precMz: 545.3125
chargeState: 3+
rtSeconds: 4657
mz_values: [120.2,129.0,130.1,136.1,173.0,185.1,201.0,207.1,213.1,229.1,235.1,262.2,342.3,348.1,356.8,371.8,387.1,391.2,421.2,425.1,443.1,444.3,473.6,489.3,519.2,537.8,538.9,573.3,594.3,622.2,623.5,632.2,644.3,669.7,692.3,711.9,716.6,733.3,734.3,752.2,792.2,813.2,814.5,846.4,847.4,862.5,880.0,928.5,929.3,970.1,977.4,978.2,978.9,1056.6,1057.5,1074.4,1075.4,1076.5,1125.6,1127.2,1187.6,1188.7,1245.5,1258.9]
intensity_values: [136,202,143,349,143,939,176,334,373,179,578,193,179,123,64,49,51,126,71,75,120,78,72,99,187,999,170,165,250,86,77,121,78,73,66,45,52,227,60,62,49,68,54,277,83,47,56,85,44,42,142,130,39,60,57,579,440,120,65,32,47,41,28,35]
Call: VIYALPMLTIKEDK
Chance of being right: 99%
Formula: C76H128N16O21S
Fragment matches:
- 129.0: y1-H2O
- 136.1: immonium Y
- 185.1: a2
- 213.1: b2
- 262.2: y2
- 348.1: a3
- 391.2: y3
- 489.3: y8^2
- 519.2: y4
- 537.8: y9^2
- 594.3: y10^2
- 622.2: b11^2
- 632.2: y5
- 733.3: y6
- 734.3: y6+i
- 846.4: y7
- 847.4: y7+i
- 977.4: y8
- 1056.6: y9-H2O
- 1074.4: y9
- 1075.4: y9+i
- 1187.6: y10
- 1188.7: y10+i

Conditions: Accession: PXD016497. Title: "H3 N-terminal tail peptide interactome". The sample was obtained from Xenopus laevis. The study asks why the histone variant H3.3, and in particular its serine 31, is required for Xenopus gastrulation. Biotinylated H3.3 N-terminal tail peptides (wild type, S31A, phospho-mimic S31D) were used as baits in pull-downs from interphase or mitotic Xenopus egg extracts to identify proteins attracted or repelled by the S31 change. Protease for the digest: trypsin. Note that the data were acquired on Orbitrap Fusion with HCD fragmentation. Fragment tolerance: 0.5 m/z.